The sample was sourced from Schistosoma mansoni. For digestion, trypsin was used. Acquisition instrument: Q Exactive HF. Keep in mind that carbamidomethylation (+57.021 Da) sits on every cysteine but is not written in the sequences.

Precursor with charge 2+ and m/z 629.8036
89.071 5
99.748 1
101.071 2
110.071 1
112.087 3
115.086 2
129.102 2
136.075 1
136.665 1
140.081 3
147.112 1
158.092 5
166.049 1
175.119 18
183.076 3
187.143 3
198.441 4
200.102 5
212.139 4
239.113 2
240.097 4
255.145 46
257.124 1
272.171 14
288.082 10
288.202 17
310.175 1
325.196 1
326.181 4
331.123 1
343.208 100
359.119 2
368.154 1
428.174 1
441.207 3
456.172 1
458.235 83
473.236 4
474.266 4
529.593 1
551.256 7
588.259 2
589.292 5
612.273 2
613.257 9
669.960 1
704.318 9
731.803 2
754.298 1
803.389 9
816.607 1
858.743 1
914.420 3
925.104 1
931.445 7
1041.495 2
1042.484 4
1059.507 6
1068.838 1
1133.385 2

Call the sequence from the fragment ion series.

The precursor sits at m/z 629.8036 with charge 2+, so the neutral mass is 1257.593 Da.

y ions: C-terminus first, starting mass water plus a proton (19.018):
y1 175.119: +156.101 = R
y2 288.202: +113.083 = L/I
y(n) 474.266: +186.064 = a gap that could be W, or A + D, or E + G
y(n) 589.292: +115.026 = D
y(n) 704.318: +115.026 = D
y(n) 803.389: +99.071 = V
y(n) 931.445: +128.056 = Q
y(n) 1059.507: +128.062 = Q
What is left from the last y ion to MH+: 199.09 = a gap that could be A + Q

These singly charged ions give only part of the sequence: [199.09]QQVDD[186.064]LR. Each L may be isoleucine.

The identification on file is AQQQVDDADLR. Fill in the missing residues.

The gap of 199.09 is AQ, calculated 199.096.
The gap of 186.064 is AD, calculated 186.064.
Peptide mass: 1257.595 Da (calculated).

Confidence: secure
Peaks accounted for:
| m/z | ion |
|---|---|
| 175.119 | y1 +R |
| 288.202 | y2 +L |
| 474.266 | y4 +AD |
| 589.292 | y5 +D |
| 704.318 | y6 +D |
| 803.389 | y7 +V |
| 931.445 | y8 +Q |
| 1059.507 | y9 +Q |
| 200.102 | b2 +AQ |
| 158.092 | y1-NH3 |
| 914.420 | y8-NH3 |
| 1041.495 | y9-H2O |
| 1042.484 | y9-NH3 |
| 183.076 | b2-NH3 |
| 101.071 | imm(Q) |
| 112.087 | imm(R-NH3) |